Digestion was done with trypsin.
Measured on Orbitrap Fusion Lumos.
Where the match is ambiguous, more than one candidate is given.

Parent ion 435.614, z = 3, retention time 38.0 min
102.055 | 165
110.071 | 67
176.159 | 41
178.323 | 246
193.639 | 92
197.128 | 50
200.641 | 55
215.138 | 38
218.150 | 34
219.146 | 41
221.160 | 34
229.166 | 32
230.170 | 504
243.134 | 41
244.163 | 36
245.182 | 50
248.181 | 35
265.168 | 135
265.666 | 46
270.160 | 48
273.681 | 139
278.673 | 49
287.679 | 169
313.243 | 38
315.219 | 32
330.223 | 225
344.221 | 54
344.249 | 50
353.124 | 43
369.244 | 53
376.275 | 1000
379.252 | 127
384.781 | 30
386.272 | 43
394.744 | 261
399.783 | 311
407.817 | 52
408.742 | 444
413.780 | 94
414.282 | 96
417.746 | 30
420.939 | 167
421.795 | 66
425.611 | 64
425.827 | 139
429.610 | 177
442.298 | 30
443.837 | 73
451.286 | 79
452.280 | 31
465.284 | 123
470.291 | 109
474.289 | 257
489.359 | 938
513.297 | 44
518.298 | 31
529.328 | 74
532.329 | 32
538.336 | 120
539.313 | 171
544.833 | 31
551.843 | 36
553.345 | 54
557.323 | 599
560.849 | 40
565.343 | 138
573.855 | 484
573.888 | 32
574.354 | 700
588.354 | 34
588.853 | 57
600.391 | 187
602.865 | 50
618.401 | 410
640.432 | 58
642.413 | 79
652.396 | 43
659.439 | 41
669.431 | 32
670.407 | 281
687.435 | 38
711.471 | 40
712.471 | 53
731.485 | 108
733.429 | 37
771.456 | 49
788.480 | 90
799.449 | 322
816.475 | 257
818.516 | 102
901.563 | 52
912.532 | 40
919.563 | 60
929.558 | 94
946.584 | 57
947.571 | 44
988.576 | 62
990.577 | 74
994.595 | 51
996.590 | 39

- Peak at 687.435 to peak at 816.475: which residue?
  The gap amounts to 129.040; the matching residue is glutamine (Q) with deamidation at residue mass 129.043.

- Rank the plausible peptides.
  (tmt)-RTSLQ(deam)LK(tmt)
Confidence in the match: near certain, 99%
Alternatives: none found

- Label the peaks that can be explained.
  193.639 b1 2+; 215.138 int. LQ(deam)-CO; 230.170 intact tag; 243.134 int. LQ(deam); 244.163 b2 2+; 245.182 y2 2+; 278.673 b3-H2O 2+; 287.679 b3 2+; 344.221 b4 2+; 376.275 y1; 386.272 b1; 408.742 b5 2+; 429.610 prec-H2O 3+; 465.284 b6 2+; 470.291 b2-NH3; 489.359 y2; 557.323 b3-NH3; 574.354 b3; 600.391 y3-H2O; 618.401 y3; 659.439 a4; 670.407 b4-NH3; 687.435 b4; 731.485 y4; 788.480 a5; 799.449 b5-NH3; 816.475 b5; 818.516 y5; 901.563 a6; 912.532 b6-NH3; 919.563 y6; 929.558 b6

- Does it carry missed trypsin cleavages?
  Uncut after R1; total 1.

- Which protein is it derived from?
  Protein kinase C theta type (Prkcq, Q02111), residues 368 to 374.

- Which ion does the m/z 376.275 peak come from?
  mz=376.275; ion=y1; description=the last residue (K), charge 1+

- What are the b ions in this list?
  b1, b2, b3, b4, b5 and b6.